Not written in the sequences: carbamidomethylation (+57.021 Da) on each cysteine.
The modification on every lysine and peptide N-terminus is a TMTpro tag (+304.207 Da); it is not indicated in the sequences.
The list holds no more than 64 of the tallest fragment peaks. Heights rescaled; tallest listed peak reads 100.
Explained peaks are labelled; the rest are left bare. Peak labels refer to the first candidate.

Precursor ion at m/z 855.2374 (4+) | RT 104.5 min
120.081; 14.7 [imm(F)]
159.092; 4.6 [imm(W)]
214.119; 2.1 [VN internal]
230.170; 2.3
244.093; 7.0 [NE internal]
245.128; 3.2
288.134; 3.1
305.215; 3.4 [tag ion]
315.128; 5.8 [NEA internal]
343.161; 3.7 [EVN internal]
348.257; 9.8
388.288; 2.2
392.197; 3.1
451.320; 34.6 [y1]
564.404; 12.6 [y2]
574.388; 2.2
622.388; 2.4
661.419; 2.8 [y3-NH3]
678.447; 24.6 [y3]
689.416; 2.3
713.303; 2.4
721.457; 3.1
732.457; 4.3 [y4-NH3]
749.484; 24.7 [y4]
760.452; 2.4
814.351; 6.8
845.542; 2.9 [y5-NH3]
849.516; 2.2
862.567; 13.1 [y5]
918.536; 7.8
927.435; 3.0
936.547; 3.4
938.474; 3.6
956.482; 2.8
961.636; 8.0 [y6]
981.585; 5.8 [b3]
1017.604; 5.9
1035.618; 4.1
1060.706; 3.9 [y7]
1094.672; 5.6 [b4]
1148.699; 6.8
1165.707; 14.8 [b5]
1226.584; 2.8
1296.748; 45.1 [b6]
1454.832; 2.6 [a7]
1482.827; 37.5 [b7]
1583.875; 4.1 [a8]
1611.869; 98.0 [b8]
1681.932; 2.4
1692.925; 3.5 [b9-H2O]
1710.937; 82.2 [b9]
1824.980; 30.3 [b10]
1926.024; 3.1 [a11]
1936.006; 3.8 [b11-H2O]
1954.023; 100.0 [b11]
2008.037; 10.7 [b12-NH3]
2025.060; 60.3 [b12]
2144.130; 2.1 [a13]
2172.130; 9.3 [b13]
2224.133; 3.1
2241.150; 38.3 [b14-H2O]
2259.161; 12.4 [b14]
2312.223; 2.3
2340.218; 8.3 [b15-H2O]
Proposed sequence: KEDIAMWEVNEAFSVVVLANIK (confidence 0.99)
Elemental formula: C138[13C]21H256N30[15N]6O43S | Precursor error: +0.2 ppm | Share of listed intensity explained: 89% | Backbone bonds with an ion: 19 of 21 | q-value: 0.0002 | Source protein: Acetyl-CoA acetyltransferase, mitochondrial (Acat1, P17764) | Protein positions: 341-362 | Protein's organism: Rattus norvegicus

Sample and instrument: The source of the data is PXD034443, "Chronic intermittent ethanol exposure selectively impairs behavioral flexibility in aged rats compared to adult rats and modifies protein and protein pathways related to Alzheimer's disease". The material is from Rattus norvegicus. Experimental condition: material: hippocampus; time: aged (70 weeks old at start); tmt mix: ethanol gavage and water gavage rats; fraction: 12. Proteins were subjected to digestion with trypsin. The instrument in this experiment was Q Exactive HF.